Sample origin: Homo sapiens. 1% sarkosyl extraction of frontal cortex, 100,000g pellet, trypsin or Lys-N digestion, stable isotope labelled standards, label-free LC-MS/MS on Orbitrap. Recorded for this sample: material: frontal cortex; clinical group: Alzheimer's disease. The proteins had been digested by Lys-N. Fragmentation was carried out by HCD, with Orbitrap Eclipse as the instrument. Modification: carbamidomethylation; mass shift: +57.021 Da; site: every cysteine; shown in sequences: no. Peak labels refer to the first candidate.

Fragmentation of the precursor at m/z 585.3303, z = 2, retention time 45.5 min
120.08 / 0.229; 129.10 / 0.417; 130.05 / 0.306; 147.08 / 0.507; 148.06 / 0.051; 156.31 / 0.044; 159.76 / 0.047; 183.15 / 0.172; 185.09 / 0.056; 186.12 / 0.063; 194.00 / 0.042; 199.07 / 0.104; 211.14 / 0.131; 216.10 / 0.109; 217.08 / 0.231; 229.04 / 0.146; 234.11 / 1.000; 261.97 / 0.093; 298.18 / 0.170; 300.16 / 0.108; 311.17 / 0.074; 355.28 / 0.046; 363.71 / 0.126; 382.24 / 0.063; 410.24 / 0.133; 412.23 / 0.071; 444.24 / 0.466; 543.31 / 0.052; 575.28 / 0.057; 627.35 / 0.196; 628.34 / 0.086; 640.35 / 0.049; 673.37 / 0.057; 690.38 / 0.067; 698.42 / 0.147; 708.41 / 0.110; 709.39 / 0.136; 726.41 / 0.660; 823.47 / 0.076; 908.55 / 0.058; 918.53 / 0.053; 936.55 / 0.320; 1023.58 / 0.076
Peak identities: {"y1-NH3": 130.05, "y1": 147.08, "int. PI-CO": 183.15, "int. PI": 211.14, "y2-H2O": 216.10, "y2-NH3": 217.08, "y2": 234.11, "int. TPV": 298.18, "b3-NH3": 300.16, "int. PVN": 311.17, "b7++": 363.71, "int. PVNV": 410.24, "b8++": 412.23, "y4": 444.24, "y5": 543.31, "b6": 627.35, "a7": 698.42, "b7-H2O": 708.41, "b7-NH3": 709.39, "b7": 726.41, "b8": 823.47, "a9": 908.55, "b9-H2O": 918.53, "b9": 936.55, "b10": 1023.58}
Proposed sequence: KSTPVNVPISQ
Assignment confidence: 99%
Mods: none
Formula: C51H88N14O17
Theoretical neutral mass: 1168.6452 Da
Mass error: +0.7 ppm
Intensity explained: 76%
Protein match: Programmed cell death 6-interacting protein (PDCD6IP, Q8WUM4)
Order taken from the database: K1-N6